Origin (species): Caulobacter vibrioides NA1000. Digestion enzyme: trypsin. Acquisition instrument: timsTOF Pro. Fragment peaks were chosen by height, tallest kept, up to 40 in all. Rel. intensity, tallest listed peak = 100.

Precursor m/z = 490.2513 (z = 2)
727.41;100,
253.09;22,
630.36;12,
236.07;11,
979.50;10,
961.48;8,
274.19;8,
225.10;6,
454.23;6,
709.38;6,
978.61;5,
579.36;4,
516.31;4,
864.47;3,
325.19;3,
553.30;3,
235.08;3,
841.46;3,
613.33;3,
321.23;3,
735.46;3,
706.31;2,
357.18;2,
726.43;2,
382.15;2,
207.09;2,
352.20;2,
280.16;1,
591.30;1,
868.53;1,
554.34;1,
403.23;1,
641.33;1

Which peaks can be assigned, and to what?
274.19 y2
403.23 y3
516.31 y4
630.36 y5
727.41 y6
864.47 y7
253.09 b2
706.31 b6
613.33 y5-NH3
235.08 b2-H2O
225.10 a2
979.50 p
325.19 internal-PNI
357.18 internal-NIE
454.23 internal-PNIE

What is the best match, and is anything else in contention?
DHPNIEVR
Certainty: 99%

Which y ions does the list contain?
y2, y3, y4, y5, y6 and y7.

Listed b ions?
b2 and b6.

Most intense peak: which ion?
m/z: 727.41 | Ion: y6 | Description: the last 6 residues (PNIEVR), charge 1+